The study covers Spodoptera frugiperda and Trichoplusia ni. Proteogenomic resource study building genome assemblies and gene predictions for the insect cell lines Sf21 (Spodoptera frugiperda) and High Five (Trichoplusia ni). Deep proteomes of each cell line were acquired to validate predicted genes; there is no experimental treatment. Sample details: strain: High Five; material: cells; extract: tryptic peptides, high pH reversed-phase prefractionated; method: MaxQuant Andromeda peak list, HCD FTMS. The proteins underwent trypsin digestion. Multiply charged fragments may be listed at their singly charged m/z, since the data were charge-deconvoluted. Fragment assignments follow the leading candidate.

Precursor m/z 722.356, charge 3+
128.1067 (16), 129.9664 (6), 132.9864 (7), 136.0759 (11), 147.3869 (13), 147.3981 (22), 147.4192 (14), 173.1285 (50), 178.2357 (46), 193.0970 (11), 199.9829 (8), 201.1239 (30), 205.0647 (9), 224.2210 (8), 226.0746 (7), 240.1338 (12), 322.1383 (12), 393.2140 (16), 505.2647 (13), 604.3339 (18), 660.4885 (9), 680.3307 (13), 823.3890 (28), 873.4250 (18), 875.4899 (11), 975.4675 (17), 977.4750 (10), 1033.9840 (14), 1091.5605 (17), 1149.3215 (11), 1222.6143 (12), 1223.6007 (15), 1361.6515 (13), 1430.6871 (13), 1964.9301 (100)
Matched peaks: 136.0759 = imm Y, 173.1285 = a_2, 201.1239 = b_2, 240.1338 = b_3-H2O, 322.1383 = TGY internal, 505.2647 = y_4, 604.3339 = y_5, 680.3307 = y_12++, 823.3890 = y_15++, 875.4899 = y_8, 1091.5605 = y_10, 1222.6143 = y_11, 1430.6871 = y_13, 1964.9301 = y_18
First choice: VTGYVSQAHMTDTGIVEQTK
Estimated confidence: 0.90
Close rivals: none found
Modified residues: none
Formula: C92H149N25O33S
Calculated mass: 2164.0470 Da
Intensity explained: 54%
Cleavages seen: 9 of 19
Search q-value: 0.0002
Protein match: rRNA biogenesis protein RRP5 (LOC113504910, A0A7E5WR43)
Location: 456-475
Organism: Trichoplusia ni
Measured neutral mass: 2164.046 Da
Order not fixed by the main ion series: V1-T2, G3-V5, S6-Q7, T11-D12, T13-I15, E17-K20